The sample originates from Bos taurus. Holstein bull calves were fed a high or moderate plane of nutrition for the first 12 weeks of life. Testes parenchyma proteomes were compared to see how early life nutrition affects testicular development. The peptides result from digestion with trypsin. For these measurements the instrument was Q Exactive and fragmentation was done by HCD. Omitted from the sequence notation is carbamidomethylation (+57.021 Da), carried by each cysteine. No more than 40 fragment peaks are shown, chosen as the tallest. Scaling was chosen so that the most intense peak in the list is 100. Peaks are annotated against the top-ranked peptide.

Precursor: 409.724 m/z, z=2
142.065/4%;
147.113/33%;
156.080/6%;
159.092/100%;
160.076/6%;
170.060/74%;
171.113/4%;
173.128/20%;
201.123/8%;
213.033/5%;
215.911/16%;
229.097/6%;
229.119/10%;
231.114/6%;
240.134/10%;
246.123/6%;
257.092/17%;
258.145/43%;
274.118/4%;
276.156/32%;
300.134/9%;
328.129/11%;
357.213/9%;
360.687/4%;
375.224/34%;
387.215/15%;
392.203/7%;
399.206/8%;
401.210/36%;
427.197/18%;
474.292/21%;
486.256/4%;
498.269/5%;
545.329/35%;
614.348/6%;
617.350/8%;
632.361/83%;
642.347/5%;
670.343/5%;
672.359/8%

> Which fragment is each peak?
m/z 147.113: y1
m/z 276.156: y2
m/z 375.224: y3
m/z 474.292: y4
m/z 545.329: y5
m/z 632.361: y6
m/z 274.118: b2
m/z 258.145: y2-H2O
m/z 357.213: y3-H2O
m/z 614.348: y6-H2O
m/z 246.123: a2
m/z 401.210: precursor-NH3++
m/z 171.113: internal AV
m/z 201.123: internal VE-CO
m/z 229.119: internal VE
m/z 159.092: imm W

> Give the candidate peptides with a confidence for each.
  WSAVVEK (0.99)

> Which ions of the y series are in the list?
y1, y2, y3, y4, y5 and y6.

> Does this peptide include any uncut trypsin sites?
None were missed.